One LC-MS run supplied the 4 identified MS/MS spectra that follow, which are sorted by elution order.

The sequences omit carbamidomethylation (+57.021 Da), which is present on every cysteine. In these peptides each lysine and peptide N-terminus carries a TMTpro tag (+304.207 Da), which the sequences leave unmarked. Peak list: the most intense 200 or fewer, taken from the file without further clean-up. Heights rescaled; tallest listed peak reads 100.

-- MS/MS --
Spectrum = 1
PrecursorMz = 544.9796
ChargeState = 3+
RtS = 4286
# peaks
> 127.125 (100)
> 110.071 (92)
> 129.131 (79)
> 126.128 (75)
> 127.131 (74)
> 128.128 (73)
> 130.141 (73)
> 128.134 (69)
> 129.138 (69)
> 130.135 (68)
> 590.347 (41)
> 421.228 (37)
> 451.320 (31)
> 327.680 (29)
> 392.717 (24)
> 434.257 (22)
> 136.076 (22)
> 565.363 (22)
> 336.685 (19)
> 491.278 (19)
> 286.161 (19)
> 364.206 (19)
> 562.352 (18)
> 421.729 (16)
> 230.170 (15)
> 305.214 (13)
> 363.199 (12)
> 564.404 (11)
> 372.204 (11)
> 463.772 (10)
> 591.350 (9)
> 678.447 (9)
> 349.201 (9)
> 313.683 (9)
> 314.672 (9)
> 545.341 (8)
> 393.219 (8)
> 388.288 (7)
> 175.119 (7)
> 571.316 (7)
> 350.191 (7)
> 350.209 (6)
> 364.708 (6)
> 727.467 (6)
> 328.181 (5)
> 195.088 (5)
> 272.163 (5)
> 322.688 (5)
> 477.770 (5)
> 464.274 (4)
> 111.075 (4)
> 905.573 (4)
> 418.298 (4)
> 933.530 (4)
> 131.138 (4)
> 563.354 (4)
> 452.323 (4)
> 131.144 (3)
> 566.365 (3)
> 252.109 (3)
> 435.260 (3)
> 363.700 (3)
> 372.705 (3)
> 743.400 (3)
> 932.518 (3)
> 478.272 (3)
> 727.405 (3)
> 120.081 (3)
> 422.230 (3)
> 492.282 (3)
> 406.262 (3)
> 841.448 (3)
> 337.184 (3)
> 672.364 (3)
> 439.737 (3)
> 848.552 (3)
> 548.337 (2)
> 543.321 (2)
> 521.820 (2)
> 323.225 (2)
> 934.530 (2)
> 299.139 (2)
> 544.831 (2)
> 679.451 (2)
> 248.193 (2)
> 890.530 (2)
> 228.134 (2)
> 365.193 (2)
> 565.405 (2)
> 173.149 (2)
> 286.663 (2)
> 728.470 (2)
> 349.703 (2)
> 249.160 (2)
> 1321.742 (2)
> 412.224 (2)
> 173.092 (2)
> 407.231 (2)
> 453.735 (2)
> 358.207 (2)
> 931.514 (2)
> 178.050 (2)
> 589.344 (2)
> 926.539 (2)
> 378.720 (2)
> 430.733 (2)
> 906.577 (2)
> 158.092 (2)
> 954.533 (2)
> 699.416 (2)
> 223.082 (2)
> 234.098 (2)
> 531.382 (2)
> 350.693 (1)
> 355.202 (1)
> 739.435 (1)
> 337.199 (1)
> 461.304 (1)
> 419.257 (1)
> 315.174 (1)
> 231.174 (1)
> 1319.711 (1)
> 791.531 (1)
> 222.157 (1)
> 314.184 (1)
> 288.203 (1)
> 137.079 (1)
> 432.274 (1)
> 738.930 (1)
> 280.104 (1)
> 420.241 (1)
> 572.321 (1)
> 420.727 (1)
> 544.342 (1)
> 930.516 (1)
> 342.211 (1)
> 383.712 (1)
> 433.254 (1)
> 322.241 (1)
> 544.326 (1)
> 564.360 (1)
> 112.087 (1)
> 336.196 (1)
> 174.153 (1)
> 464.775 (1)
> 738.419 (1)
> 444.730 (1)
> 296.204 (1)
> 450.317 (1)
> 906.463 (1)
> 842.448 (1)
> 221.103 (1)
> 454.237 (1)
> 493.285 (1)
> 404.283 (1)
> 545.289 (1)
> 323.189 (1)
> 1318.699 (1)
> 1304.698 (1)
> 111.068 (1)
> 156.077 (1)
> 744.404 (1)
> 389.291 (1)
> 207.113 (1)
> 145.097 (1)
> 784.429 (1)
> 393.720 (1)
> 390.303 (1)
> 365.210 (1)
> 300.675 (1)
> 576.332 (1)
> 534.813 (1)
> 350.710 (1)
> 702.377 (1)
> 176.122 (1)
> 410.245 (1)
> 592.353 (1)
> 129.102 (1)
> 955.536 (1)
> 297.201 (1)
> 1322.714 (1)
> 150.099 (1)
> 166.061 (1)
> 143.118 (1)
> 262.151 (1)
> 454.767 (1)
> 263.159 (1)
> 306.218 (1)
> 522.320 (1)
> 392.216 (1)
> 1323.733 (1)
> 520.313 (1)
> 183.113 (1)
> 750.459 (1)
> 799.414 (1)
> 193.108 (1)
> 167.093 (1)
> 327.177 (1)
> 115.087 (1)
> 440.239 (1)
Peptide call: EHTAYYIK, firm, 99%
Calculated mass: 1631.9168 Da
Source protein: Cytochrome b-c1 complex subunit 1, mitochondrial (UQCRC1, P31930)
Residues: 127-134
Neutral mass: 1631.917 Da
Ion assignments: 110.071 imm(H) | 111.075 imm(H) iso1 | 126.128 tag reporter | 127.125 tag reporter | 127.131 tag reporter | 128.128 tag reporter | 128.134 tag reporter | 129.131 tag reporter | 129.138 tag reporter | 130.135 tag reporter | 130.141 tag reporter | 131.138 tag reporter | 131.144 tag reporter | 136.076 imm(Y) | 137.079 imm(Y) iso1 | 145.097 internal-TA-CO | 173.092 internal-TA | 286.161 b2²⁺ | 286.663 b2²⁺ iso1 | 305.214 tag ion | 306.218 tag ion iso1 | 327.680 b3-H2O²⁺ | 328.181 b3-H2O²⁺ iso1 | 336.685 b3²⁺ | 337.184 b3²⁺ iso1 | 363.199 b4-H2O²⁺ | 363.700 b4-H2O²⁺ iso1 | 372.204 b4²⁺ | 372.705 b4²⁺ iso1 | 406.262 a1 | 434.257 b1 | 435.260 b1 iso1 | 444.730 b5-H2O²⁺ | 451.320 y1 | 452.323 y1 iso1 | 453.735 b5²⁺ | 454.237 b5²⁺ iso1 | 543.321 a2 | 544.326 a2 iso1 | 564.404 y2 | 565.405 y2 iso1 | 571.316 b2 | 572.321 b2 iso1 | 672.364 b3 | 727.467 y3 | 728.470 y3 iso1 | 743.400 b4 | 744.404 b4 iso1 | 890.530 y4 | 906.463 b5
Apparently also in the isolation window: EGVHGGLINK [z=3] - 491.278 b2 | 565.363 y2 | 590.347 b3 | 678.447 y3 | 727.405 b4 | 784.429 b5 | 791.531 y4 | 841.448 b6 | 848.552 y5 | 905.573 y6 | 954.533 b7

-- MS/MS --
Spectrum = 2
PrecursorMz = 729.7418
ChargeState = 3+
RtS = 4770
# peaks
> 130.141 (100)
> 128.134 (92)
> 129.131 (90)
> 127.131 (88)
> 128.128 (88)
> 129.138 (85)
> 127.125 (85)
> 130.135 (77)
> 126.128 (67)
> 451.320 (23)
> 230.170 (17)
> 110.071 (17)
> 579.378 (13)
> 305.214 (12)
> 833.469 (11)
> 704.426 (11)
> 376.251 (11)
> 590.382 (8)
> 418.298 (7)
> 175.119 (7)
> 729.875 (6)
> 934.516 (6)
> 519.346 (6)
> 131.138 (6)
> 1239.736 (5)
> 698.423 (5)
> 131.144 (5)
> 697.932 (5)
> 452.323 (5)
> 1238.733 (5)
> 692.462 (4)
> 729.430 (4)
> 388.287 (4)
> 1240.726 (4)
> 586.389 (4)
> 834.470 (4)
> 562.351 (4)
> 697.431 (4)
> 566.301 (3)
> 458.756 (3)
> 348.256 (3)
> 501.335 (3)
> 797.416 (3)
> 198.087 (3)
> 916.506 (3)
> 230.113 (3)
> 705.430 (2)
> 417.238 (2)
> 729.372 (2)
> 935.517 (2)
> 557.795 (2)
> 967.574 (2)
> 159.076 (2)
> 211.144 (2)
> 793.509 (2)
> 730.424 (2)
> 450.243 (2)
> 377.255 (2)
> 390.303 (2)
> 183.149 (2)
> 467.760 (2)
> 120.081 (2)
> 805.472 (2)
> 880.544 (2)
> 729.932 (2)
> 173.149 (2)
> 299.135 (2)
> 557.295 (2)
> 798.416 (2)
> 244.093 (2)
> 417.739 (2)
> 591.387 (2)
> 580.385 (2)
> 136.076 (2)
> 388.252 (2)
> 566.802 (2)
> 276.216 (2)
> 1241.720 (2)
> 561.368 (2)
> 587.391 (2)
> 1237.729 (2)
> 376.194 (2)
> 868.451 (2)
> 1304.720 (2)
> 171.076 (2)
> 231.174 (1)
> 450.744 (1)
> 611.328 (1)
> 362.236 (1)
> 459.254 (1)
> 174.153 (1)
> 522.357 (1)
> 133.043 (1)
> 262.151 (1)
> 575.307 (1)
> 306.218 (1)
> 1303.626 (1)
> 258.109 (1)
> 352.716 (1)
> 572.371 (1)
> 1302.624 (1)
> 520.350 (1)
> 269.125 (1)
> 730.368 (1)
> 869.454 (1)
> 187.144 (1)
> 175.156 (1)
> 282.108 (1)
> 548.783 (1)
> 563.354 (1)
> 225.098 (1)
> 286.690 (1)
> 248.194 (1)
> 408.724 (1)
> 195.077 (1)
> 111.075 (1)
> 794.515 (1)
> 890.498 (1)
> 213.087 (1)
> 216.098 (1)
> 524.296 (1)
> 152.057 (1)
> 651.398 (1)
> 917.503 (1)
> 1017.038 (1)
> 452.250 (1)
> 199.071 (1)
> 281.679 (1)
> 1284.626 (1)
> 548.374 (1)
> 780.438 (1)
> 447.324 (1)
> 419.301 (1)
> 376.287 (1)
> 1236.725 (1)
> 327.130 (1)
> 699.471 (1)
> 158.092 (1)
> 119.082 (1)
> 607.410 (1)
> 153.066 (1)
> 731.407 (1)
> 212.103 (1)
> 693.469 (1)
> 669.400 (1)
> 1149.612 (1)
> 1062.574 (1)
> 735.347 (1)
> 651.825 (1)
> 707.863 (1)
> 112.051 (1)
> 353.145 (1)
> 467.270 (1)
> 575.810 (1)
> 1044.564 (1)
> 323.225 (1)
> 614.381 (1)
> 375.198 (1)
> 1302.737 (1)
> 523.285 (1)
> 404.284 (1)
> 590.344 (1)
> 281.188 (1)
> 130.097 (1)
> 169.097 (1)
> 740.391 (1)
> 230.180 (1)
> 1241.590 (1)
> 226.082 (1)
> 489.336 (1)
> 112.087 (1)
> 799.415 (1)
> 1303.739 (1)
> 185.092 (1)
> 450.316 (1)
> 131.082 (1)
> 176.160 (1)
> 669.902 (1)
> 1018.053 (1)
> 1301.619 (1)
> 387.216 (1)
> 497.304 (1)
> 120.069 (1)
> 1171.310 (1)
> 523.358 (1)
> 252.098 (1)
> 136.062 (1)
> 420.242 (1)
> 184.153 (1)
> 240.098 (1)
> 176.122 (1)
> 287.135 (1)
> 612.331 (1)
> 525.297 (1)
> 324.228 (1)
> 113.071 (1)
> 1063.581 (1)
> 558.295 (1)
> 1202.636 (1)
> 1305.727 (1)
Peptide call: LTANETQSASSTLQK, firm, 99%
Calculated mass: 2186.2040 Da
Source protein: Isoform 6 of Mitogen-activated protein kinase kinase kinase kinase 4 (MAP4K4, O95819-6)
Residues: 869-883
Neutral mass: 2186.204 Da
Ion assignments: 126.128 tag reporter | 127.125 tag reporter | 127.131 tag reporter | 128.128 tag reporter | 128.134 tag reporter | 129.131 tag reporter | 129.138 tag reporter | 130.135 tag reporter | 130.141 tag reporter | 131.138 tag reporter | 131.144 tag reporter | 269.125 internal-TAN-H2O | 281.679 y2-NH3²⁺ | 287.135 internal-TAN | 305.214 tag ion | 306.218 tag ion iso1 | 388.252 y4-H2O²⁺ | 390.303 a1 | 418.298 b1 | 419.301 b1 iso1 | 451.320 y1 | 452.323 y1 iso1 | 501.335 b2-H2O | 519.346 b2 | 520.350 b2 iso1 | 561.368 y2-H2O | 562.351 y2-NH3 | 563.354 y2-NH3 iso1 | 572.371 b3-H2O | 579.378 y2 | 580.385 y2 iso1 | 590.382 b3 | 591.387 b3 iso1 | 692.462 y3 | 693.469 y3 iso1 | 704.426 b4 | 705.430 b4 iso1 | 793.509 y4 | 794.515 y4 iso1 | 805.472 a5 | 833.469 b5 | 834.470 b5 iso1 | 880.544 y5 | 916.506 b6-H2O | 917.503 b6-H2O iso1 | 934.516 b6 | 935.517 b6 iso1 | 967.574 y6 | 1044.564 b7-H2O | 1062.574 b7 | 1063.581 b7 iso1 | 1149.612 b8 | 1202.636 b9-H2O

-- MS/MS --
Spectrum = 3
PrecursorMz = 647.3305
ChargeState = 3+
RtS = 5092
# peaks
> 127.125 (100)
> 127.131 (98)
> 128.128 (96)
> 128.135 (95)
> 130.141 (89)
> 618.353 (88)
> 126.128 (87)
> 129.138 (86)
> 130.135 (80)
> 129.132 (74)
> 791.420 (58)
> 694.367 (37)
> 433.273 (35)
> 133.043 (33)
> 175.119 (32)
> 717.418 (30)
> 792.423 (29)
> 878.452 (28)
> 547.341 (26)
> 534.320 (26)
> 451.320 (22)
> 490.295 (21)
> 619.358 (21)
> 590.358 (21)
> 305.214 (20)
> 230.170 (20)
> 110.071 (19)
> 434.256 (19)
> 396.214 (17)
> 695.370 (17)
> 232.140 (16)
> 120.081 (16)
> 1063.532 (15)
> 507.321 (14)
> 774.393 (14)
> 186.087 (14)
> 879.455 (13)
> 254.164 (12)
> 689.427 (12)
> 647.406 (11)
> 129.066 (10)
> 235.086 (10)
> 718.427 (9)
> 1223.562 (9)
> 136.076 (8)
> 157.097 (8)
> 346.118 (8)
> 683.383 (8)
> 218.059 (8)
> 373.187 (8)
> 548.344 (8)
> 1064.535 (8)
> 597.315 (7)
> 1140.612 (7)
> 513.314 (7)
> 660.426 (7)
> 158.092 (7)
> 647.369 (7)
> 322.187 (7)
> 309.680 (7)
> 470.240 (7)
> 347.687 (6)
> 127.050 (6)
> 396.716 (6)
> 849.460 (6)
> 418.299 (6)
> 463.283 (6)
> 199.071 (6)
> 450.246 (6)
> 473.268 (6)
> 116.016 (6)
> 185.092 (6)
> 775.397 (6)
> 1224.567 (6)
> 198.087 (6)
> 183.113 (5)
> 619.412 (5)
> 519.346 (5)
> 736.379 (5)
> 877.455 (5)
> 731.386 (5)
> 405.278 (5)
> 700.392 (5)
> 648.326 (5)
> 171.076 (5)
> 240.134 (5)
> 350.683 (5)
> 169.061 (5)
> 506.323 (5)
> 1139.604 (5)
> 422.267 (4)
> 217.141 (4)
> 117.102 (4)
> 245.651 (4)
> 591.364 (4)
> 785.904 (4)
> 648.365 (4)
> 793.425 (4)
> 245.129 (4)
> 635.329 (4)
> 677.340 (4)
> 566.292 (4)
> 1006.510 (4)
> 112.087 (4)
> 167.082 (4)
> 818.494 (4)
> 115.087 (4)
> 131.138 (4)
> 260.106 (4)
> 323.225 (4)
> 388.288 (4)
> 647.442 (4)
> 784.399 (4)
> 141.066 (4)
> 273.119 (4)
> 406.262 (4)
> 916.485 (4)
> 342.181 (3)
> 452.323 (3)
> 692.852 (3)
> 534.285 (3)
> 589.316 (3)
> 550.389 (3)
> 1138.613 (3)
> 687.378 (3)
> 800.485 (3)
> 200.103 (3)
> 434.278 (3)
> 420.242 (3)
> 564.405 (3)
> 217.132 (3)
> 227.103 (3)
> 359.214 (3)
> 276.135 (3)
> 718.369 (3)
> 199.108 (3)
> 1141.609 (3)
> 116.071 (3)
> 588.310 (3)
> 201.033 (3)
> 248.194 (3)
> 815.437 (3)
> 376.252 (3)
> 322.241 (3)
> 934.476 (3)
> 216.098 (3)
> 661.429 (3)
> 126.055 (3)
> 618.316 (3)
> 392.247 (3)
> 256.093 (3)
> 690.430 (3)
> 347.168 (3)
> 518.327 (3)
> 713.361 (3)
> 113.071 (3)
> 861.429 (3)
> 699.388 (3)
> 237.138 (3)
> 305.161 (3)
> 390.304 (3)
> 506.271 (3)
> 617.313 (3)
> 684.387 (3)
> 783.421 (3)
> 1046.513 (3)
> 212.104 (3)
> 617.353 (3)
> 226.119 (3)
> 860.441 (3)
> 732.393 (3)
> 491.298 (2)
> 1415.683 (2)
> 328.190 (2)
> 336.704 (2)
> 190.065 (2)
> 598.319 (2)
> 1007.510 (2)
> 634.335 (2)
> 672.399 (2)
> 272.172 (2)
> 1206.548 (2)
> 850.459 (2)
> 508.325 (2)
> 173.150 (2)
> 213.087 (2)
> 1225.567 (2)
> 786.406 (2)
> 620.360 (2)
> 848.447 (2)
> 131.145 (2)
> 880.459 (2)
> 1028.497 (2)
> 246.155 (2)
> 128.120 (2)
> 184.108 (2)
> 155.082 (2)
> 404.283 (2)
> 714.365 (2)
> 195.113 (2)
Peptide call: QGQVCGQSPPFQFR, firm, 99%
Calculated mass: 1938.9695 Da
Source protein: Calcium-binding and coiled-coil domain-containing protein 1 (CALCOCO1, Q9P1Z2)
Residues: 106-119
Neutral mass: 1938.970 Da
Ion assignments: 112.087 imm(R-NH3) | 120.081 imm(F) | 126.128 tag reporter | 127.125 tag reporter | 127.131 tag reporter | 128.128 tag reporter | 128.135 tag reporter | 129.132 tag reporter | 129.138 tag reporter | 130.135 tag reporter | 130.141 tag reporter | 131.138 tag reporter | 131.145 tag reporter | 133.043 imm(C(cam)) | 157.097 internal-SP-CO | 158.092 y1-NH3 | 167.082 internal-SP-H2O | 175.119 y1 | 185.092 internal-SP | 186.087 internal-GQ | 190.065 internal-CG-CO | 195.113 internal-PP | 198.087 internal-QS-H2O | 216.098 internal-QS | 217.132 internal-PF-CO | 218.059 internal-CG | 245.129 internal-PF | 260.106 internal-VC | 273.119 internal-GQS | 276.135 internal-FQ | 305.161 y2-NH3 | 305.214 tag ion | 322.187 y2 | 342.181 internal-PPF | 346.118 internal-CGQ | 347.687 y5²⁺ | 373.187 internal-PFQ | 396.214 y6²⁺ | 396.716 y6²⁺ iso1 | 405.278 a1 | 433.273 b1 | 434.278 b1 iso1 | 450.246 y3 | 470.240 internal-PPFQ | 473.268 b2-NH3 | 490.295 b2 | 491.298 b2 iso1 | 590.358 a3 | 591.364 a3 iso1 | 597.315 y4 | 598.319 y4 iso1 | 618.353 b3 | 619.358 b3 iso1 | 620.360 b3 iso2 | 677.340 y5-NH3 | 689.427 a4 | 690.430 a4 iso1 | 694.367 y5 | 695.370 y5 iso1 | 700.392 b4-NH3 | 717.418 b4 | 718.427 b4 iso1 | 774.393 y6-NH3 | 775.397 y6-NH3 iso1 | 791.420 y6 | 792.423 y6 iso1 | 793.425 y6 iso2 | 849.460 a5 | 850.459 a5 iso1 | 861.429 y7-NH3 | 877.455 b5 | 878.452 y7 | 879.455 y7 iso1 | 880.459 y7 iso2 | 934.476 b6 | 1006.510 y8 | 1007.510 y8 iso1 | 1046.513 y9-NH3 | 1063.532 y9 | 1064.535 y9 iso1 | 1223.562 y10 | 1224.567 y10 iso1 | 1225.567 y10 iso2

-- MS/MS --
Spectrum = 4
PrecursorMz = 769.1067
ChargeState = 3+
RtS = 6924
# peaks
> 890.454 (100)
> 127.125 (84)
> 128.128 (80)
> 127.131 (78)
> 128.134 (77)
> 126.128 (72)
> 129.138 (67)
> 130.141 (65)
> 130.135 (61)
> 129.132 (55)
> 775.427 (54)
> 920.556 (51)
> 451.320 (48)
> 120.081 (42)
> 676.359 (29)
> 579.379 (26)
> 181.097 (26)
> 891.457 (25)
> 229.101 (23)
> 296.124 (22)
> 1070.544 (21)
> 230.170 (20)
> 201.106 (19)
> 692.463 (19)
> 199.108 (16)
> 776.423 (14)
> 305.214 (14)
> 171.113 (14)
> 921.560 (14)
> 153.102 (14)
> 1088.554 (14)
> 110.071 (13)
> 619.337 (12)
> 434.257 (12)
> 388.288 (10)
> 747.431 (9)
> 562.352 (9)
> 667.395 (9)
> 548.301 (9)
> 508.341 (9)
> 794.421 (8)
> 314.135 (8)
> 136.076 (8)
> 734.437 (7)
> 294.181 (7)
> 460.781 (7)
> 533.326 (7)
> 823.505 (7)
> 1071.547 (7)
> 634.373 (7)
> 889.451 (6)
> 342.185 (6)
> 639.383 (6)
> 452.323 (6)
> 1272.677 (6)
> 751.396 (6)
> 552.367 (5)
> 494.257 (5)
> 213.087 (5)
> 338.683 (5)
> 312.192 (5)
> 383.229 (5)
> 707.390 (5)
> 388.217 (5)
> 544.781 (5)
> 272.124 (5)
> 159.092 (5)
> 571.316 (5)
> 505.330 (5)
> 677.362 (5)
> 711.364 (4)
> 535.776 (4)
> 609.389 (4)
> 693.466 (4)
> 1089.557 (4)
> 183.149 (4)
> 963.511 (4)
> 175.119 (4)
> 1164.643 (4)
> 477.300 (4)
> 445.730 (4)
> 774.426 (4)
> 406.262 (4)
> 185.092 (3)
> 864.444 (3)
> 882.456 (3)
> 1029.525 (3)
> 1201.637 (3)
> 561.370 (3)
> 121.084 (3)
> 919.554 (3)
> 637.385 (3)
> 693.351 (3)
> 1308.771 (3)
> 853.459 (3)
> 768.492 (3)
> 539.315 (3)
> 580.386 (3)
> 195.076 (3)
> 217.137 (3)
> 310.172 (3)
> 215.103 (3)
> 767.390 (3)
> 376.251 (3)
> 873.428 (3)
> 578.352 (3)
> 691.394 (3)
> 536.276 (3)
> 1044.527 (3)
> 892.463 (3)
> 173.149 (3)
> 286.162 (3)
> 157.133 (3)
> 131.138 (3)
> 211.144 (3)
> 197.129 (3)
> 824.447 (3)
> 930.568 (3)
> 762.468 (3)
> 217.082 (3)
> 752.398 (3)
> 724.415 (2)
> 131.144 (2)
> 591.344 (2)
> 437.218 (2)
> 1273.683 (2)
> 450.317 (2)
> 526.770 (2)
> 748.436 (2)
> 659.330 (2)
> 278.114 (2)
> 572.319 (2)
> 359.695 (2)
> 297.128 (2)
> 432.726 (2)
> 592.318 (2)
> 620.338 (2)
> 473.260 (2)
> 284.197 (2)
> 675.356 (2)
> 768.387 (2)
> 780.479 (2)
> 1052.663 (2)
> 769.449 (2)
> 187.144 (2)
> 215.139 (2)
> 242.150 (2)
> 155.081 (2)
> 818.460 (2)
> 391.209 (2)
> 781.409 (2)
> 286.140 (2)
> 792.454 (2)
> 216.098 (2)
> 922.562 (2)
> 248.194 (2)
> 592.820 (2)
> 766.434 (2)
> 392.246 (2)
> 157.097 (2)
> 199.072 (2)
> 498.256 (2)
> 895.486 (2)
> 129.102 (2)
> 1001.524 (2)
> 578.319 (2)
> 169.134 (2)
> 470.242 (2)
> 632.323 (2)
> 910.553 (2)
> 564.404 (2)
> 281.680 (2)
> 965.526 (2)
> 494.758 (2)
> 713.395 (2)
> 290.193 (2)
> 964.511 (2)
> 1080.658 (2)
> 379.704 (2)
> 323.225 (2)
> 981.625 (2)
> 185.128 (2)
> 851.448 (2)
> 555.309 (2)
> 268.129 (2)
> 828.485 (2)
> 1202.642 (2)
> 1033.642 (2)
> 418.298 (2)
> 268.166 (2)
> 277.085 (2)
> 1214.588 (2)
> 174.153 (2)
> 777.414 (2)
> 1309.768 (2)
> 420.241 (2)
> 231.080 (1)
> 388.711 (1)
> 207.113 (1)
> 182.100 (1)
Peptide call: ENAGVDPTLAIPMIQK, firm, 99%
Calculated mass: 2304.3008 Da
Source protein: G-patch domain and KOW motifs-containing protein (GPKOW, Q92917)
Residues: 120-135
Neutral mass: 2304.298 Da
Ion assignments: 126.128 tag reporter | 127.125 tag reporter | 127.131 tag reporter | 128.128 tag reporter | 128.134 tag reporter | 129.102 internal-GV-CO | 129.132 tag reporter | 129.138 tag reporter | 130.135 tag reporter | 130.141 tag reporter | 131.138 tag reporter | 131.144 tag reporter | 157.097 internal-GV | 157.133 internal-LA-CO | 171.113 internal-PT-CO | 181.097 internal-PT-H2O | 182.100 internal-PT-H2O iso1 | 183.149 internal-IP-CO | 185.092 internal-DP-CO | 185.128 internal-LA | 187.144 internal-TL-CO | 197.129 internal-TL-H2O | 199.108 internal-PT | 201.106 internal-PM-CO | 211.144 internal-IP | 213.087 internal-DP | 215.103 internal-VD | 215.139 internal-TL | 229.101 internal-PM | 242.150 internal-IQ | 272.124 internal-GVD | 281.680 y2-NH3²⁺ | 290.193 y2²⁺ | 294.181 internal-PTL-H2O | 296.124 internal-DPT-H2O | 297.128 internal-DPT-H2O iso1 | 305.214 tag ion | 312.192 internal-PTL | 314.135 internal-DPT | 342.185 internal-IPM | 383.229 internal-PTLA | 406.262 a1 | 434.257 b1 | 451.320 y1 | 452.323 y1 iso1 | 460.781 y5²⁺ | 470.242 internal-PMIQ | 548.301 b2 | 561.370 y2-H2O | 562.352 y2-NH3 | 579.379 y2 | 580.386 y2 iso1 | 591.344 a3 | 609.389 y8²⁺ | 619.337 b3 | 620.338 b3 iso1 | 659.330 b4-NH3 | 676.359 b4 | 677.362 b4 iso1 | 692.463 y3 | 693.466 y3 iso1 | 747.431 a5 | 748.436 a5 iso1 | 775.427 b5 | 776.423 b5 iso1 | 823.505 y4 | 873.428 b6-NH3 | 890.454 b6 | 891.457 b6 iso1 | 892.463 b6 iso2 | 920.556 y5 | 921.560 y5 iso1 | 922.562 y5 iso2 | 1033.642 y6 | 1070.544 b8-H2O | 1071.547 b8-H2O iso1 | 1088.554 b8 | 1089.557 b8 iso1 | 1201.637 b9 | 1202.642 b9 iso1 | 1272.677 b10 | 1273.683 b10 iso1
Apparently also in the isolation window: SLEM[+15.9949]TFIPTIEDTGK [z=3] - 505.330 b2 | 508.341 y2 | 634.373 b3 | 724.415 y4 | 781.409 b4 | 853.459 y5 | 882.456 b5 | 1029.525 b6 | 1164.643 y8

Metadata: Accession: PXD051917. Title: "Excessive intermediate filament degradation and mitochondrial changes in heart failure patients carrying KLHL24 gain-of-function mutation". The sample analysed here came from Homo sapiens. Digestion: trypsin. The instrument was Orbitrap Exploris 480, and the fragmentation method was HCD.